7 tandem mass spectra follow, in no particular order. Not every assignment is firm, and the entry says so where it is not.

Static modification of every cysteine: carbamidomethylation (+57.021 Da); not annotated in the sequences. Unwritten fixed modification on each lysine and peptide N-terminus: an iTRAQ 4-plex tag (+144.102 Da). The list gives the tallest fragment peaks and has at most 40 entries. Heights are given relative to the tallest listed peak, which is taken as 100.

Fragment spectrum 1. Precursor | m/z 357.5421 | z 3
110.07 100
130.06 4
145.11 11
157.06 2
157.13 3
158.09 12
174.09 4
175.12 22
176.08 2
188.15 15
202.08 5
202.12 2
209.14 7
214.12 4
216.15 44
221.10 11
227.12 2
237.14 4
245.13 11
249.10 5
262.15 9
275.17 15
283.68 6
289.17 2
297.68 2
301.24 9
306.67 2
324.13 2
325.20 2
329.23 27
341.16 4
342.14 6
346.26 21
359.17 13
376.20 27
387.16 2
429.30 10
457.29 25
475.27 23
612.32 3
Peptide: ALQHVNSR picked at isotope +2
Match probability: 99%
Annotation:
| m/z | ion |
|---|---|
| 175.12 | y1 +R |
| 262.15 | y2 +S |
| 376.20 | y3 +N |
| 475.27 | y4 +V |
| 612.32 | y5 +H |
| 306.67 | y5^2+ |
| 216.15 | b1 +A |
| 329.23 | b2 +L |
| 457.29 | b3 +Q |
| 297.68 | b4^2+ +H |
| 158.09 | y1-NH3 |
| 245.13 | y2-NH3 |
| 359.17 | y3-NH3 |
| 289.17 | b4-NH3^2+ |
| 188.15 | a1 |
| 301.24 | a2 |
| 429.30 | a3 |
| 174.09 | internal NS-CO |
| 202.08 | internal NS |
| 209.14 | internal HV-CO |
| 214.12 | internal VN |
| 237.14 | internal HV |
| 110.07 | immonium H |
| 145.11 | intact tag |

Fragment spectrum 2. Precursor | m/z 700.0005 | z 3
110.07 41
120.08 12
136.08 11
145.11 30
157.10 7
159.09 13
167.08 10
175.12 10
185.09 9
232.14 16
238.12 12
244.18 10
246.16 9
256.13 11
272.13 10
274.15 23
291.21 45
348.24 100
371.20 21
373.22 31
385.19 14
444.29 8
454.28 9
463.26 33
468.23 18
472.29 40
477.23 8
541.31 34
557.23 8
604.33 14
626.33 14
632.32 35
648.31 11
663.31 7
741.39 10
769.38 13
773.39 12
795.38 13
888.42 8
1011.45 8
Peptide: EVVCHPSAWDFYN(+0.98)GK
Match probability: 99%
Annotation:
| m/z | ion |
|---|---|
| 291.21 | y1 +K |
| 348.24 | y2 +G |
| 463.26 | y3 +N(+0.98) |
| 626.33 | y4 +Y |
| 773.39 | y5 +F |
| 888.42 | y6 +D |
| 274.15 | b1 +E |
| 373.22 | b2 +V |
| 472.29 | b3 +V |
| 632.32 | b4 +C |
| 769.38 | b5 +H |
| 385.19 | b5^2+ |
| 477.23 | b7^2+ +PS |
| 663.31 | b10^2+ +AWD |
| 454.28 | b3-H2O |
| 468.23 | b7-H2O^2+ |
| 246.16 | a1 |
| 444.29 | a3 |
| 604.33 | a4 |
| 741.39 | a5 |
| 157.10 | internal PS-CO |
| 167.08 | internal PS-H2O |
| 185.09 | internal PS |
| 238.12 | internal PSA-H2O |
| 256.13 | internal PSA |
| 557.23 | internal PSAWD |
| 110.07 | immonium H |
| 120.08 | immonium F |
| 136.08 | immonium Y |
| 159.09 | immonium W |
| 145.11 | intact tag |

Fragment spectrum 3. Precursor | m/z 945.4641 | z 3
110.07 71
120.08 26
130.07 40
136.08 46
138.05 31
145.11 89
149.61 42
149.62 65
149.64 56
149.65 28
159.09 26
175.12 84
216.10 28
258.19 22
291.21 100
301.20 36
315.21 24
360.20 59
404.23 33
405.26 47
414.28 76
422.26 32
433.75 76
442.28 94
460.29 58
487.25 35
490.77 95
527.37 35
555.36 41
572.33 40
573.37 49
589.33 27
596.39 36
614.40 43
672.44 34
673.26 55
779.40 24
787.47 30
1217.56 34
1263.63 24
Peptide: GVLLSHDNITWTAGAM(+15.99)SQEMEINR picked at isotope +1
Match probability: 45%
Lower-ranked matches: GVLLSHDNITWTAGAMSQEM(+15.99)EINR picked at isotope +1 (35%); GVLLSHDNITW(+15.99)TAGAMSQEMEINR picked at isotope +1 (5%)
Localization is not certain.
Annotation (best match):
| m/z | ion |
|---|---|
| 175.12 | y1 +R |
| 301.20 | b2 +GV |
| 414.28 | b3 +L |
| 527.37 | b4 +L |
| 614.40 | b5 +S |
| 433.75 | b7^2+ +HD |
| 490.77 | b8^2+ +N |
| 1217.56 | y11-CH4SO |
| 596.39 | b5-H2O |
| 110.07 | immonium H |
| 159.09 | immonium W |
| 145.11 | intact tag |

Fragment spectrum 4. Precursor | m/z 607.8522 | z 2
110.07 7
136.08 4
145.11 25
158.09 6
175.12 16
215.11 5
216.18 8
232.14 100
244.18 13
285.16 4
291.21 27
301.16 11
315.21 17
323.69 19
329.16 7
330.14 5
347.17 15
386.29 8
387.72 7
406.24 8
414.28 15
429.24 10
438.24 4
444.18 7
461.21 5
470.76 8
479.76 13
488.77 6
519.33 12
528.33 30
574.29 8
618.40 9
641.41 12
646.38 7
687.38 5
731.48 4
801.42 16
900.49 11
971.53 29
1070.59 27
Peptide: VAVNILNN(+0.98)GR
Match probability: 99%
Annotation:
| m/z | ion |
|---|---|
| 175.12 | y1 +R |
| 232.14 | y2 +G |
| 347.17 | y3 +N(+0.98) |
| 461.21 | y4 +N |
| 574.29 | y5 +L |
| 687.38 | y6 +I |
| 801.42 | y7 +N |
| 900.49 | y8 +V |
| 971.53 | y9 +A |
| 244.18 | b1 +V |
| 315.21 | b2 +A |
| 414.28 | b3 +V |
| 528.33 | b4 +N |
| 641.41 | b5 +I |
| 158.09 | y1-NH3 |
| 215.11 | y2-NH3 |
| 329.16 | y3-H2O |
| 330.14 | y3-NH3 |
| 444.18 | y4-NH3 |
| 216.18 | a1 |
| 386.29 | a3 |
| 285.16 | internal AVN |
| 145.11 | intact tag |

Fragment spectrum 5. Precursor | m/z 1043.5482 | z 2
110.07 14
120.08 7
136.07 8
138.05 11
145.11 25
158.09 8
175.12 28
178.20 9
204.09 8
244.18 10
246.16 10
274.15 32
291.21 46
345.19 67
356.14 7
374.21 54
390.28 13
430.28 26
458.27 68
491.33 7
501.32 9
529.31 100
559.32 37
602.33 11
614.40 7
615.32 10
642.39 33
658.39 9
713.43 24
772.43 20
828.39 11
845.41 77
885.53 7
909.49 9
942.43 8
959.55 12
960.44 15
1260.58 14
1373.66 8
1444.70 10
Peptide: EAIALAIAQTN(+0.98)NELDAQR
Match probability: 98%
Annotation:
| m/z | ion |
|---|---|
| 175.12 | y1 +R |
| 374.21 | y3 +AQ |
| 602.33 | y5 +LD |
| 845.41 | y7 +NE |
| 960.44 | y8 +N(+0.98) |
| 1260.58 | y11 +AQT |
| 1373.66 | y12 +I |
| 1444.70 | y13 +A |
| 274.15 | b1 +E |
| 345.19 | b2 +A |
| 458.27 | b3 +I |
| 529.31 | b4 +A |
| 642.39 | b5 +L |
| 713.43 | b6 +A |
| 158.09 | y1-NH3 |
| 828.39 | y7-NH3 |
| 942.43 | y8-H2O |
| 246.16 | a1 |
| 430.28 | a3 |
| 501.32 | a4 |
| 614.40 | a5 |
| 145.11 | intact tag |

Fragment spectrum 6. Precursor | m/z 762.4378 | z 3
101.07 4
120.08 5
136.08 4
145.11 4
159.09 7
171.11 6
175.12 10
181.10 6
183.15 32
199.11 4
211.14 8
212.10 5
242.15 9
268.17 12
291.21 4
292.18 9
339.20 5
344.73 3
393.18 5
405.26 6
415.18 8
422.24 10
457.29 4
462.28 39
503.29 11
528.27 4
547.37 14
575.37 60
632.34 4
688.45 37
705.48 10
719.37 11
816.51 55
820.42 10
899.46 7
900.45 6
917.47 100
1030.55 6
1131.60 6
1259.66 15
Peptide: FIGILQPIGATIPTSELQSR
Match probability: 99%
Annotation:
| m/z | ion |
|---|---|
| 175.12 | y1 +R |
| 503.29 | y4 +LQS |
| 632.34 | y5 +E |
| 719.37 | y6 +S |
| 820.42 | y7 +T |
| 917.47 | y8 +P |
| 1030.55 | y9 +I |
| 1131.60 | y10 +T |
| 1259.66 | y12 +GA |
| 292.18 | b1 +F |
| 405.26 | b2 +I |
| 462.28 | b3 +G |
| 575.37 | b4 +I |
| 688.45 | b5 +L |
| 816.51 | b6 +Q |
| 899.46 | y8-H2O |
| 900.45 | y8-NH3 |
| 547.37 | a4 |
| 171.11 | internal IG |
| 181.10 | internal PT-H2O |
| 183.15 | internal PI-CO |
| 199.11 | internal PT |
| 211.14 | internal PI |
| 242.15 | internal LQ |
| 268.17 | internal PIG |
| 339.20 | internal LQP |
| 415.18 | internal PTSE |
| 528.27 | internal PTSEL |
| 101.07 | immonium Q |
| 120.08 | immonium F |
| 145.11 | intact tag |

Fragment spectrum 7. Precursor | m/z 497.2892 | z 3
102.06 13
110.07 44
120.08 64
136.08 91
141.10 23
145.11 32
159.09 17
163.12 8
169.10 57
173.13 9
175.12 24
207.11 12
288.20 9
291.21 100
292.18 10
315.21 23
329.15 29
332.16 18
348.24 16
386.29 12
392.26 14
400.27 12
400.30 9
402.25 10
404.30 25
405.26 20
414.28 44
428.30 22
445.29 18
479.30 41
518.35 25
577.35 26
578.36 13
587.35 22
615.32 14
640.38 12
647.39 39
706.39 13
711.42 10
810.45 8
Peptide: FLLEYTVSTK picked at isotope +1
Match probability: 99%
Annotation:
| m/z | ion |
|---|---|
| 291.21 | y1 +K |
| 392.26 | y2 +T |
| 479.30 | y3 +S |
| 578.36 | y4 +V |
| 292.18 | b1 +F |
| 405.26 | b2 +L |
| 518.35 | b3 +L |
| 647.39 | b4 +E |
| 810.45 | b5 +Y |
| 102.06 | immonium E |
| 120.08 | immonium F |
| 136.08 | immonium Y |
| 145.11 | intact tag |

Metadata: The sample originates from Mus musculus. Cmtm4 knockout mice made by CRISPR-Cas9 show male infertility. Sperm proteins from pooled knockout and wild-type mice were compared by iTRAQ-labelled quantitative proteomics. The sample: material: sperm; itraq mix: Cmtm4 knockout and wild type. The digesting enzyme was trypsin. The mass spectrometer was Q Exactive.